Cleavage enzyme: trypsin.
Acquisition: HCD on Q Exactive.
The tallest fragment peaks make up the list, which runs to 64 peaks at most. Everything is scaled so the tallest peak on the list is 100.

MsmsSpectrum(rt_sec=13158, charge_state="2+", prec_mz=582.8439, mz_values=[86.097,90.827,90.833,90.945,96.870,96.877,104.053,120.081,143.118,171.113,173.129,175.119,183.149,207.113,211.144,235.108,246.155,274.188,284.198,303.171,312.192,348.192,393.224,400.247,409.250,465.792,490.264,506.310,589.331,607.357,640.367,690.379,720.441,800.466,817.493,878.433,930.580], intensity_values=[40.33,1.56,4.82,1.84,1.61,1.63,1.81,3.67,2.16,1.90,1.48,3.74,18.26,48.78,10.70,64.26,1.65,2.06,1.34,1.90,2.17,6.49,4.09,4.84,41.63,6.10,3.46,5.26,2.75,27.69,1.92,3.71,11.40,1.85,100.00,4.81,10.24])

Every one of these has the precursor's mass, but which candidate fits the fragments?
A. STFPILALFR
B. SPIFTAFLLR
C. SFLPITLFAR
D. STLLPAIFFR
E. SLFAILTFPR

SFLPITLFAR, option C.

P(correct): 0.99
Ion assignments: 175.119 y1+, 246.155 y2+, 393.224 y3+, 506.310 y4+, 607.357 y5+, 720.441 y6+, 817.493 y7+, 409.250 y7++, 930.580 y8+, 465.792 y8++, 235.108 b2+, 348.192 b3+, 800.466 y7-NH3+, 400.247 y7-H2O++, 207.113 a2+, 183.149 internal LP-CO, 211.144 internal LP, 312.192 internal PIT, 86.097 imm(L/I), 120.081 imm(F)